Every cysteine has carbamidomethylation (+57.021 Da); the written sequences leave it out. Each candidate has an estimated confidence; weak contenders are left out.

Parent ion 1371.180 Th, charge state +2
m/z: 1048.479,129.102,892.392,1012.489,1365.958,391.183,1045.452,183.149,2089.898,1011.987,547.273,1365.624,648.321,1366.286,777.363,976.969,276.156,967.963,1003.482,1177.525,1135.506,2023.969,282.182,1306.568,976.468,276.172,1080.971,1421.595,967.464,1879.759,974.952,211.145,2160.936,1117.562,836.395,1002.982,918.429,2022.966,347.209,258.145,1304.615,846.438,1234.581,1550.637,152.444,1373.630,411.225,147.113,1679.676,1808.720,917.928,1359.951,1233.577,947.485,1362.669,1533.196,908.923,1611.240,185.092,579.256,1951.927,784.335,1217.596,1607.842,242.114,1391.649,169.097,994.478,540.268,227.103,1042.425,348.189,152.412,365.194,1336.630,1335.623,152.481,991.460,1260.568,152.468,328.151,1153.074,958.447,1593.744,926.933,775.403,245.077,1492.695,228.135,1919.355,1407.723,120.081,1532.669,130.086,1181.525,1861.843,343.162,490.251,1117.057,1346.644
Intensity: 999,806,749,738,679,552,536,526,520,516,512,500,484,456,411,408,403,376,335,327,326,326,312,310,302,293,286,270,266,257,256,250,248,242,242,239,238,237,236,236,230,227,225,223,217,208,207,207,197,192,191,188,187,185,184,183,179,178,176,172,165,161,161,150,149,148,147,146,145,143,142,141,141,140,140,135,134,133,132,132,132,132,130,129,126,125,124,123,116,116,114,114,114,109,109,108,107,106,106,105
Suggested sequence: INHLGHSGYLNTVTVSPDGSLCASGGK
Probability correct: 90%
Intensity explained: 16%; Bond coverage: 10 of 26; Observed mass: 2740.345 Da; Stretches of unproven order: I1-N2, L4-V13, P17-D18, G19-L21, C22-A23, S24-G26
Peaks accounted for: 147.113 (y1), 348.189 (y4), 579.256 (y6), 836.395 (y9), 1048.479 (y11), 1135.506 (y12), 1234.581 (y13), 1335.623 (y14), 228.135 (b2), 365.194 (b3), 129.102 (y1-H2O), 130.086 (y1-NH3), 1362.669 (parent-NH3^2+), 1336.630 (y14 iso1)
Likely also present: FKAPETTATGNDASTTGTTVAPIAEEEDEEGVDETGVDEK [z=3] - 276.156 (y2), 276.172 (b2), 347.209 (b3), 391.183 (y3), 490.251 (y4), 547.273 (y5), 648.321 (y6), 775.403 (b7), 777.363 (y7), 846.438 (b8), 892.392 (y8), 947.485 (b9), 991.460 (y9), 1177.525 (y11), 1233.577 (b12), 1304.615 (b13), 1306.568 (y12), 1391.649 (b14), 1421.595 (y13), 1492.695 (b15), 1550.637 (y14), 1593.744 (b16), 1679.676 (y15), 1808.720 (y16), 1879.759 (y17), 1951.927 (b20), 2022.966 (b21), 2089.898 (y19), 2160.936 (y20)

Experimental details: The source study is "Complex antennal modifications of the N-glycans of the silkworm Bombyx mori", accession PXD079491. The sample derives from Bombyx mori. Experimental condition: extract: HILIC glycopeptide enrichment, trypsin in-solution digest. Cleavage enzyme: trypsin. Spectra were acquired by HCD fragmentation; the instrument was Q Exactive HF.